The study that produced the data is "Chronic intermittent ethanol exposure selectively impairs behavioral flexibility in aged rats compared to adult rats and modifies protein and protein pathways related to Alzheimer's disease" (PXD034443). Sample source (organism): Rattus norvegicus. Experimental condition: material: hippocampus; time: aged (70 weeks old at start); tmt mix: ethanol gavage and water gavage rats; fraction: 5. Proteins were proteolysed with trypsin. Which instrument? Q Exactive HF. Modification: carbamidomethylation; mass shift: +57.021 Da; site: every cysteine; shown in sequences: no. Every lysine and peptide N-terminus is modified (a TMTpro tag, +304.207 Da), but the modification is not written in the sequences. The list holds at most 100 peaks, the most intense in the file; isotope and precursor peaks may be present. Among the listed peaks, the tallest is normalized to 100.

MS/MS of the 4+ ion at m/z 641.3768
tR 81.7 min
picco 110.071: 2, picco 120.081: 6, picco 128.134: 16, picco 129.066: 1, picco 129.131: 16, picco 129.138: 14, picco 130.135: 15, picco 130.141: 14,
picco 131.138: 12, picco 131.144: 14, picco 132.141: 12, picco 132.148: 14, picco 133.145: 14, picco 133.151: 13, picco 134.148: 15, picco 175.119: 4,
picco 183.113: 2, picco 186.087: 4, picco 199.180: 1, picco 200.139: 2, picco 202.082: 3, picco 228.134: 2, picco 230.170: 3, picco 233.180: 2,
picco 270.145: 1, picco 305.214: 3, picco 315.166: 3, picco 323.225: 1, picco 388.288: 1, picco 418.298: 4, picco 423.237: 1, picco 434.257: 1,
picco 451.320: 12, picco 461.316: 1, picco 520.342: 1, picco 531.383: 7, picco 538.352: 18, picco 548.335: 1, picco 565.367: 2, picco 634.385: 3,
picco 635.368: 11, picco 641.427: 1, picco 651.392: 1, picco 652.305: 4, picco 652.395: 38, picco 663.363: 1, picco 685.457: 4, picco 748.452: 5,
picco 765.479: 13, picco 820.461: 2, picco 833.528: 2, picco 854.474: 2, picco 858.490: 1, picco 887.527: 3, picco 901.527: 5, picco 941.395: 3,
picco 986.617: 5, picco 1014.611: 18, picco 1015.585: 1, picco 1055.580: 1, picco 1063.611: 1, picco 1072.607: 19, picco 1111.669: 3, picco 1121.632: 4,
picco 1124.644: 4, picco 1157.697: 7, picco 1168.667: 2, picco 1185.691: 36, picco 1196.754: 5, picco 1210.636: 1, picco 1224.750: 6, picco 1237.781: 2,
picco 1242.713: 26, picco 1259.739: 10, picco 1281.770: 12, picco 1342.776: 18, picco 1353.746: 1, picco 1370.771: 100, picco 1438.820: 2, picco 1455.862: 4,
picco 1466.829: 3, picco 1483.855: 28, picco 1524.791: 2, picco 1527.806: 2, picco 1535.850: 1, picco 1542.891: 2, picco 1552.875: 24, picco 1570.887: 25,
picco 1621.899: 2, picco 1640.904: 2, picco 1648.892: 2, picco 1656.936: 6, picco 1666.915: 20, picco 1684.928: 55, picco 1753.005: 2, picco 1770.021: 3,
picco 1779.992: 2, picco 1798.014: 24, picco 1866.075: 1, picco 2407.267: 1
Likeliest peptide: RPTVEQGLGQLSNLLNSK
Probability: 99%
Close rivals: n/a
PTMs: only the fixed ones | Elemental formula: C99[13C]14H194N28[15N]4O34 | Calculated monoisotopic mass: 2561.4786 Da | Intensity explained: 82% | Source protein: Plexin-B1 (Plxnb1, D3ZDX5) | Location: 1582-1599 | Taxon: Rattus norvegicus | Precursor neutral mass: 2561.478 Da
Assigned peaks:
128.134	reporter
129.131	reporter
129.138	reporter
130.135	reporter
130.141	reporter
131.138	reporter
131.144	reporter
132.141	reporter
132.148	reporter
133.145	reporter
133.151	reporter
134.148	reporter
186.087	QG internal
200.139	NL-CO internal
202.082	SN internal
228.134	NL internal
305.214	whole tag
315.166	LSN internal
451.320	y1
461.316	b1
520.342	y2-H2O
538.352	y2
634.385	y3-H2O
635.368	y3-NH3
652.395	y3
748.452	y4-NH3
765.479	y4
887.527	b5
1015.585	b6
1055.580	b7-NH3
1072.607	b7
1157.697	a8
1168.667	b8-NH3
1185.691	b8
1242.713	b9
1342.776	a10
1353.746	b10-NH3
1370.771	b10
1455.862	a11
1466.829	b11-NH3
1483.855	b11
1542.891	a12
1552.875	b12-H2O
1570.887	b12
1656.936	a13
1666.915	b13-H2O
1684.928	b13
1770.021	a14
1779.992	b14-H2O
1798.014	b14